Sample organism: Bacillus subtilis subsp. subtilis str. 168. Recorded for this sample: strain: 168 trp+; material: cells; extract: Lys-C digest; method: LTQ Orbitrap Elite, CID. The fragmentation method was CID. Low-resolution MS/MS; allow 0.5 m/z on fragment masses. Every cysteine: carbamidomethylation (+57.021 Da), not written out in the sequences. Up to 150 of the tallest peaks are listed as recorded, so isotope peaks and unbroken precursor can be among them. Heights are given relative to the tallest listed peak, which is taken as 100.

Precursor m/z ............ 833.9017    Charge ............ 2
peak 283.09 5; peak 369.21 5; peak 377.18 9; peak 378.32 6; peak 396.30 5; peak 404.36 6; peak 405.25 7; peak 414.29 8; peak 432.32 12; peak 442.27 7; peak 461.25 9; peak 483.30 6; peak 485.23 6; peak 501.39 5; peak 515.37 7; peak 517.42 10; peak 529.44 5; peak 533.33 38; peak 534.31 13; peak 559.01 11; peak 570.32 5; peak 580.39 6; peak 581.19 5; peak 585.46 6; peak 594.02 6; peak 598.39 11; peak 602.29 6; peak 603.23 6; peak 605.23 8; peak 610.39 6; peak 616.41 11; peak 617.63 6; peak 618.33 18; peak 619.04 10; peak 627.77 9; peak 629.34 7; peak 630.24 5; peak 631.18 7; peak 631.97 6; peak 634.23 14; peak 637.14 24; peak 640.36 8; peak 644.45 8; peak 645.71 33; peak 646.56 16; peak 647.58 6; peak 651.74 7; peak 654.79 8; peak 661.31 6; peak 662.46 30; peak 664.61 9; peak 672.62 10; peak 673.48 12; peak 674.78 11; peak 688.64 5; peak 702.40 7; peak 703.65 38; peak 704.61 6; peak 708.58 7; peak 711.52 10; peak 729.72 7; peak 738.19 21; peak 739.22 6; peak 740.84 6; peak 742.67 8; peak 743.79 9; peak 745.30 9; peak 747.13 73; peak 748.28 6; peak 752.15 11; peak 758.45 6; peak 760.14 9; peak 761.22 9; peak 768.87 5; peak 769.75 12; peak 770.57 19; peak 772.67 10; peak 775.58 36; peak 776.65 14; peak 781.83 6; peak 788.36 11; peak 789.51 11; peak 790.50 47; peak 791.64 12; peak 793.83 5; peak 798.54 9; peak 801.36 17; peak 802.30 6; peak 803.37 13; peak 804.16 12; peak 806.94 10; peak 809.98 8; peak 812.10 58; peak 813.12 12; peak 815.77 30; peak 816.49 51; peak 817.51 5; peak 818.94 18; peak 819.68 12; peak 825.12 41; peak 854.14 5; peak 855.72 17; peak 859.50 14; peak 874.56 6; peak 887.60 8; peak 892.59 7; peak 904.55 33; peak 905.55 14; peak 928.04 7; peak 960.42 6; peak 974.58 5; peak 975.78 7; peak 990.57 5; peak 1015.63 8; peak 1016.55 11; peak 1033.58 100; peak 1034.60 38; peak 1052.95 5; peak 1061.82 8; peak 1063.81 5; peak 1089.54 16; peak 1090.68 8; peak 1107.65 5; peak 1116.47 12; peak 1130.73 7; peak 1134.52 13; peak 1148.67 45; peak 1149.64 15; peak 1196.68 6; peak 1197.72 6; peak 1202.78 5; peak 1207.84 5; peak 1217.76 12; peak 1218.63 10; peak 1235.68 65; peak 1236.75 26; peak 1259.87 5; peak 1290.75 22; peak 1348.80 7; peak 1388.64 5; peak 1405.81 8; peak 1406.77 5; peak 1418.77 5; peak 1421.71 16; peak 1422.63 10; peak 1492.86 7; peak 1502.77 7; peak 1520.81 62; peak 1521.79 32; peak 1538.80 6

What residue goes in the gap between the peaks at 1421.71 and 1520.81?
The residue matching the gap of 99.10 is valine (V), residue mass 99.07.

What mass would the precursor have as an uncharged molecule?
1665.789 Da, the result of (m/z minus 1.00728) times 2.

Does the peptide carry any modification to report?
No modification to report.

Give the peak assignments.
1033.58 is y8 | 747.13 is y13 2+ | 1235.68 is y10 | 1520.81 is b14 | 790.50 is y14 2+ | 1148.67 is y9 | 825.12 is precursor-H2O 2+ | 703.65 is y12 2+ | 533.33 is y4 | 1034.60 is y8 isotope | 775.58 is y6 | 904.55 is y7 | 1521.79 is b14 isotope | 662.46 is y5 | 1236.75 is y10 isotope | 1290.75 is b12 | 1421.71 is b13 | 1149.64 is y9 isotope | 776.65 is y6 isotope | 905.55 is y7 isotope | 634.23 is b7 | 1134.52 is b11 | 534.31 is y4 isotope | 432.32 is b5 | 1116.47 is b11-H2O | 616.41 is b7-H2O | 1016.55 is y8-NH3 | 1422.63 is b13 isotope | 517.42 is y8 2+ | 711.52 is b13 2+ | 745.30 is b8-H2O | 377.18 is y3 | 414.29 is b5-H2O | 1015.63 is y8-H2O | 887.60 is y7-NH3 | 1405.81 is y12 | 644.45 is y5-H2O | 1348.80 is y11 | 1502.77 is b14-H2O | 515.37 is y4-H2O | 1492.86 is y13 | 404.36 is a5 | 1406.77 is y12 isotope | 501.39 is b6-H2O

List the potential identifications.
SSSGLSDEEIERMVK (prob. 0.99)

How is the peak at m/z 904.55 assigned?
The peak at m/z 904.55 is y7: the last 7 residues (EIERMVK), charge 1+.

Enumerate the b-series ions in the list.
b5, b7, b11, b12, b13 and b14.

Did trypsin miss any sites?
1, on the C-terminal side of R12.